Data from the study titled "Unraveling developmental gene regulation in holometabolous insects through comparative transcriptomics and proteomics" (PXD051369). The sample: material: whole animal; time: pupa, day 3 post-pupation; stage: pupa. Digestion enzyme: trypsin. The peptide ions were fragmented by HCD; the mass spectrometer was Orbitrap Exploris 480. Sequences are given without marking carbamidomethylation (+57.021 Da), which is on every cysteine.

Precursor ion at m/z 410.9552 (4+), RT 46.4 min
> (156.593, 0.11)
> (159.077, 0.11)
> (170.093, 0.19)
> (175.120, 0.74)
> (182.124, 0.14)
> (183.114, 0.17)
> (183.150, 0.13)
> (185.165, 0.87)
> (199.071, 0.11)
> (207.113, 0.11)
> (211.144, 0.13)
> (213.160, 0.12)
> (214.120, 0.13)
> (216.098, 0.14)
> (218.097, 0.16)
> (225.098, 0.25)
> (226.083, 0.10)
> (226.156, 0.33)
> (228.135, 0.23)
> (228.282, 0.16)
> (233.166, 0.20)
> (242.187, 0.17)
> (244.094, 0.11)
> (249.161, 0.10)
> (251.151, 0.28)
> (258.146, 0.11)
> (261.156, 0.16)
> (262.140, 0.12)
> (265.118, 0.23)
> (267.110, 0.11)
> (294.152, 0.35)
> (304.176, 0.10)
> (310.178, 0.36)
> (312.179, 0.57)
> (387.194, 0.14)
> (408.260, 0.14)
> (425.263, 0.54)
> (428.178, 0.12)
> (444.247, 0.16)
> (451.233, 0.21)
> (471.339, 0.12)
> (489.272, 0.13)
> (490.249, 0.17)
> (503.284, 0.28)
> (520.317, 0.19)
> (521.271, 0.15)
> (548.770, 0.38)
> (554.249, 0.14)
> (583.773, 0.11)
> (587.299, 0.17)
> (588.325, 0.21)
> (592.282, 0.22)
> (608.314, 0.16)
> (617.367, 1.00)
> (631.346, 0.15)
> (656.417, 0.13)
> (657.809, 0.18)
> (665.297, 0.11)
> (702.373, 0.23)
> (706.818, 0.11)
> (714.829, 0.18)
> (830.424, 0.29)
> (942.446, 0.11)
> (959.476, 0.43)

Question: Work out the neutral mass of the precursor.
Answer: Neutral mass: 1639.792 Da; formula: (m/z − 1.00728) × 4.

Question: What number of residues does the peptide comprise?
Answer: The peptide has 13 residues.

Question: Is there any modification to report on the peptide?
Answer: No.

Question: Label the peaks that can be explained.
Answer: 175.120 (y1 +R), 312.179 (y2 +H), 156.593 (y2++), 425.263 (y3 +L), 588.325 (y4 +Y), 702.373 (y5 +N), 830.424 (y6 +Q), 959.476 (y7 +E), 548.770 (y8++ +H), 592.282 (y9++ +S), 657.809 (y10++ +M), 714.829 (y11++ +N), 213.160 (b2 +VL), 942.446 (y7-NH3), 583.773 (y9-NH3++), 310.178 (b3-NH3), 185.165 (a2), 225.098 (internal-SH), 228.135 (internal-LN), 251.151 (internal-LH), 267.110 (internal-HE)

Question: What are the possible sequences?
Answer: VLNMSHEQNYLHR (confidence 99%)

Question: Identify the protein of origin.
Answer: Protein phosphatase PP2A regulatory subunit A (101741612, A0A8R2AHV8), residues 488 to 500; the same sequence is also encoded elsewhere (other genes: 1).

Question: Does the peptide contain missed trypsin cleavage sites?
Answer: Count: 0.

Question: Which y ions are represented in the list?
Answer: y1, y2, y3, y4, y5, y6, y7, y8, y9, y10 and y11.